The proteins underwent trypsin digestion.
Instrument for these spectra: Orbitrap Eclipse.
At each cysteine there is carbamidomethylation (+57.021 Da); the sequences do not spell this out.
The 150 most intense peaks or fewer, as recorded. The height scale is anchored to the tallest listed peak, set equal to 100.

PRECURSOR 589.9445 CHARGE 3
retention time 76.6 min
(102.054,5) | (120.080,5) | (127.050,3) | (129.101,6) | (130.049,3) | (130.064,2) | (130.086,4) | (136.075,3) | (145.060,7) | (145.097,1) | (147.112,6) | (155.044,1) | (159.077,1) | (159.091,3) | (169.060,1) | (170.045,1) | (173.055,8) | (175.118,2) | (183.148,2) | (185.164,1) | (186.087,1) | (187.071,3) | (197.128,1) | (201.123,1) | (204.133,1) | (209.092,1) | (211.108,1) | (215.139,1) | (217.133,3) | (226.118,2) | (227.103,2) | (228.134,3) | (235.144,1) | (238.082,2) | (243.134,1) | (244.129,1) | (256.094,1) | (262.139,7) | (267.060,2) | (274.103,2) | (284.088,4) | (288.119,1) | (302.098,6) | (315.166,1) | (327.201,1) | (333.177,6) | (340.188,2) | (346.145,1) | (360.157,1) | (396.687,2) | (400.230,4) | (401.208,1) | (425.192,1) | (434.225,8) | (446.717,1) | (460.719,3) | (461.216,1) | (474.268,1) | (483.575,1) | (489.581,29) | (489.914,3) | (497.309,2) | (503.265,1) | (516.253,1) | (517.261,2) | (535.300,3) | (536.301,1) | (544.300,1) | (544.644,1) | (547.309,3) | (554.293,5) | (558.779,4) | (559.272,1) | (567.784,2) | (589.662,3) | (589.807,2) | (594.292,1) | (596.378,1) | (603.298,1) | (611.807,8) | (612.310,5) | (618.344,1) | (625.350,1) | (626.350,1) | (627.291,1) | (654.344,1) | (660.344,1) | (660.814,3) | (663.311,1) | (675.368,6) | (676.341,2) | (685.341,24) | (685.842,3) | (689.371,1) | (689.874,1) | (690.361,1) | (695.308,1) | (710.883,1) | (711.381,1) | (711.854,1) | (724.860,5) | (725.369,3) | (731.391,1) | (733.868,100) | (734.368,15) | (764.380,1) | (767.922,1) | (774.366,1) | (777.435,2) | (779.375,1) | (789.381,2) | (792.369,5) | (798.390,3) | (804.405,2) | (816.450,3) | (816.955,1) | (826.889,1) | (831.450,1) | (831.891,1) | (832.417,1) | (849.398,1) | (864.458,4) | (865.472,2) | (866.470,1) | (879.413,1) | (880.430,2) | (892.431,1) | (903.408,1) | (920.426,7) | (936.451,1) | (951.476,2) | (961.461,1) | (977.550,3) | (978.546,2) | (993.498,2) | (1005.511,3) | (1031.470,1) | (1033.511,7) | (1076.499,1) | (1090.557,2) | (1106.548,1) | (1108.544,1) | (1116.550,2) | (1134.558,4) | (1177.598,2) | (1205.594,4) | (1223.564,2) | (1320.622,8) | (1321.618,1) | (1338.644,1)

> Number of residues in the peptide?
It has 16 residues.

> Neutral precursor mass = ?
1766.812 Da, the result of (m/z minus 1.00728) times 3.

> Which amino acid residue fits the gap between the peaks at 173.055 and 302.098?
Between the peaks lies a gap of 129.043, matching glutamate (E), for which the residue mass is 129.043.

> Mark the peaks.
147.112  y1
262.139  y2
333.177  y3
434.225  y4
547.309  y5
618.344  y6
675.368  y7
804.405  y8
951.476  y9
554.293  y10++
611.807  y11++
685.341  y12++
733.868  y13++
489.581  y13+++
798.390  y14++
173.055  b2
302.098  b3
129.101  y1-H2O
130.086  y1-NH3
244.129  y2-H2O
315.166  y3-H2O
1090.557  y10-NH3
603.298  y11-NH3++
676.341  y12-H2O++
724.860  y13-H2O++
789.381  y14-H2O++
155.044  b2-H2O
284.088  b3-H2O
145.060  a2
274.103  a3
159.077  internal-GE-CO
169.060  internal-GE-H2O
187.071  internal-GE
197.128  internal-LT-H2O
209.092  internal-EP-H2O
215.139  internal-LT
227.103  internal-EP
288.119  internal-TAD
360.157  internal-PFD
516.253  internal-PFDR
792.369  internal-PFDRFE
102.054  Imm-E
120.080  Imm-F
489.914  y13+++ 13C
612.310  y11++ 13C
685.842  y12++ 13C
734.368  y13++ 13C

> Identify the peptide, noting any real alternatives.
* DGEPFDRFEGALTADK (near certain, 99%)
Further peaks fit a co-eluting peptide: VQVIGVEPLESNILSGGKPGPHK (4+, m/z 589.58): b2 228.134, b3 327.201, b5 497.309, y5 535.300, b6 596.378, y8 777.435, y10 977.550